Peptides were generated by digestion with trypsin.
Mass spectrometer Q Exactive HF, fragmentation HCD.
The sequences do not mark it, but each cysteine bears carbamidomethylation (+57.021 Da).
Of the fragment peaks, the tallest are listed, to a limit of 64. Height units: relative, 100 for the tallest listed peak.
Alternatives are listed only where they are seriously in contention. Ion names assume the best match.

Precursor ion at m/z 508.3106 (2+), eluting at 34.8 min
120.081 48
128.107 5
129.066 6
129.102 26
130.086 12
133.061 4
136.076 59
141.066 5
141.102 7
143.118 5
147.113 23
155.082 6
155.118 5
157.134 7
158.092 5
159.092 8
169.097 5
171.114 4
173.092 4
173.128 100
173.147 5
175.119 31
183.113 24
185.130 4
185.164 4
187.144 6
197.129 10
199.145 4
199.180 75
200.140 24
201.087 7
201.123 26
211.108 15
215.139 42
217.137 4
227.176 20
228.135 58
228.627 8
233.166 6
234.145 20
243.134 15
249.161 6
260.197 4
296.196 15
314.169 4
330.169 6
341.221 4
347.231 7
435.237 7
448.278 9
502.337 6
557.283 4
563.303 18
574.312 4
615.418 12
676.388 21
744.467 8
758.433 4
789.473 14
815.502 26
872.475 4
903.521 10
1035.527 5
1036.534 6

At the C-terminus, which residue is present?
Arginine, written R.

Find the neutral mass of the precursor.
Neutral mass: 1014.607 Da; formula: (m/z − 1.00728) × 2.

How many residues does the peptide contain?
9 residues in total.

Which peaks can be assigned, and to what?
y1 +R	175.119
y4 +ITL	502.337
y5 +I	615.418
y6 +E	744.467
y7 +A	815.502
b2 +SI	201.123
y1-NH3	158.092
b2-H2O	183.113
a2	173.128
internal IAE	314.169

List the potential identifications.
SIAEIITLR
Match confidence: 95%
Competing matches: nothing close

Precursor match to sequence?
Using the theoretical m/z of 508.3109, one obtains an error of -0.7 ppm.